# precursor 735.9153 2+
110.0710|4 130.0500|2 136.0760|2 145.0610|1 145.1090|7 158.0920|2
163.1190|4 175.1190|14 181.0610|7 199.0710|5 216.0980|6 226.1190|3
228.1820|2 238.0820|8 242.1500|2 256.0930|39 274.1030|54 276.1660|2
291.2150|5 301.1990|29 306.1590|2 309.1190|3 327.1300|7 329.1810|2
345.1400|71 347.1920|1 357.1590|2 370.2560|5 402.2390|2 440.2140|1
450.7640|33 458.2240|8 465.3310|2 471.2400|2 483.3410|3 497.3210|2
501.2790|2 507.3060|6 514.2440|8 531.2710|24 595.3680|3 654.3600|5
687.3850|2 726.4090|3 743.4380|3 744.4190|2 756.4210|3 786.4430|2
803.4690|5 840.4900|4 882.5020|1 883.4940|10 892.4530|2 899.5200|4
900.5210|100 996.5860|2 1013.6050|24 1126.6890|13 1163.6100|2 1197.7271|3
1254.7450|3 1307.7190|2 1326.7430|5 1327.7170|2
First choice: [+42.0106]-SSGALLPK[+144.1021]PQMR
Confidence: 0.99
Calculated monoisotopic mass: 1469.8146 Da
Mass error: +1.0 ppm
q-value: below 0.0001
From protein: Cytochrome c oxidase subunit 6C (Cox6c, Q9CPQ1)
Organism: Mus musculus
Precursor neutral mass: 1469.816 Da
Order taken from the database: P9-Q10
Fragment annotation: 175.1190: y1 | 306.1590: y2 | 531.2710: y4 | 803.4690: y5 | 900.5210: y6 | 450.7640: y6++ | 1013.6050: y7 | 507.3060: y7++ | 1126.6890: y8 | 1197.7271: y9 | 1254.7450: y10 | 130.0500: b1 | 274.1030: b3 | 345.1400: b4 | 458.2240: b5 | 158.0920: y1-NH3 | 514.2440: y4-NH3 | 786.4430: y5-NH3 | 883.4940: y6-NH3 | 996.5860: y7-NH3 | 199.0710: b2-H2O | 256.0930: b3-H2O | 327.1300: b4-H2O | 440.2140: b5-H2O | 145.0610: int SG | 216.0980: int SGA | 226.1190: int PQ | 242.1500: int GAL | 329.1810: int SGAL | 357.1590: int PQM | 370.2560: int PK[+144.1021] | 483.3410: int LPK[+144.1021] | 595.3680: int PK[+144.1021]PQ | 726.4090: int PK[+144.1021]PQM | 145.1090: tag ion

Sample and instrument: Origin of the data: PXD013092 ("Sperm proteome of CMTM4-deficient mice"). Origin (species): Mus musculus. The sample: material: sperm; itraq mix: Cmtm4 knockout and wild type. The enzyme used for digestion was trypsin. Recorded on Q Exactive.